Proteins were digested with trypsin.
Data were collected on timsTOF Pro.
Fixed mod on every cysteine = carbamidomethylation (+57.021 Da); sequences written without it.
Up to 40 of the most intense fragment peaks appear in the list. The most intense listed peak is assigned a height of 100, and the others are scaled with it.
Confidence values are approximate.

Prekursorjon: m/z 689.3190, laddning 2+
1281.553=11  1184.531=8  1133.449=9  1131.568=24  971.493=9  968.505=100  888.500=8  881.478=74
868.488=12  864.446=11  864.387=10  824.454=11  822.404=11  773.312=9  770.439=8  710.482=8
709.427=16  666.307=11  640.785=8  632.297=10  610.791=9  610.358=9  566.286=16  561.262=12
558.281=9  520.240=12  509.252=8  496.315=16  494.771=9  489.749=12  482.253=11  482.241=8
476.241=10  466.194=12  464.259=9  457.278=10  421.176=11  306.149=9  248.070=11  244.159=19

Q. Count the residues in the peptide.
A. The peptide is 12 residues long.

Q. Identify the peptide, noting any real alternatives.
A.
1) DMYSGDVNHLVK, 0.99

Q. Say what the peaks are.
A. 496.32 y4 | 610.36 y5 | 709.43 y6 | 824.45 y7 | 881.48 y8 | 968.51 y9 | 1131.57 y10 | 566.29 y10++ | 864.45 y8-NH3 | 476.24 y9-NH3++ | 464.26 int. VNHL

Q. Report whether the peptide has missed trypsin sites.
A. None were missed.

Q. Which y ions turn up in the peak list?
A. y4, y5, y6, y7, y8, y9 and y10.